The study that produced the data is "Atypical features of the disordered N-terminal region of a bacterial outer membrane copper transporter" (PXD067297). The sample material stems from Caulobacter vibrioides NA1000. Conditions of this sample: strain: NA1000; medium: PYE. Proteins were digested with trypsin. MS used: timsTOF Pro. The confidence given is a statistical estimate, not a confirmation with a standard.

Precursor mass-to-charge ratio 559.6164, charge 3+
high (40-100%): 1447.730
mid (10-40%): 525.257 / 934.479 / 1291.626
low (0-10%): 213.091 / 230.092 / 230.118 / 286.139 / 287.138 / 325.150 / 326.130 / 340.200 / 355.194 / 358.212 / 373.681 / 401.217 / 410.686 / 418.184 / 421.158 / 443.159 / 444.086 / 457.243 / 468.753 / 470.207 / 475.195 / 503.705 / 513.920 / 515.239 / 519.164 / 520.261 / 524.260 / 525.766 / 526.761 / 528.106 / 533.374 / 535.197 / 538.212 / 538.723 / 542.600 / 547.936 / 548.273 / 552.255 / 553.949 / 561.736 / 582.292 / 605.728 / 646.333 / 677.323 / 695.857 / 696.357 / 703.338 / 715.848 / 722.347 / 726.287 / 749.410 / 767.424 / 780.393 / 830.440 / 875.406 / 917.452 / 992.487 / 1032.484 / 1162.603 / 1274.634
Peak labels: 457.243 = y4; 934.479 = y8; 525.257 = y9++ +D; 1162.603 = y10 +L; 1291.626 = y11 +E; 646.333 = y11++; 695.857 = y12++ +V; 1447.730 = y13 +G; 230.118 = b2 +TQ; 287.138 = b3 +G; 515.239 = b5 +VE; 830.440 = y7-NH3; 917.452 = y8-NH3; 1032.484 = y9-NH3; 1274.634 = y11-NH3; 715.848 = y13-NH3++; 213.091 = b2-NH3; 553.949 = prec-NH3+++; 286.139 = internal GVE
Proposed sequence: TQGVELDSAYRPNAR - 99%
Modified residues: none
Theoretical neutral mass: 1675.8278 Da
Explained intensity: 63%
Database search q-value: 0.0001
Organism: Caulobacter vibrioides
Precursor neutral mass: 1675.827 Da
Order not shown by the fragments: T1-Q2, S8-R11, P12-R15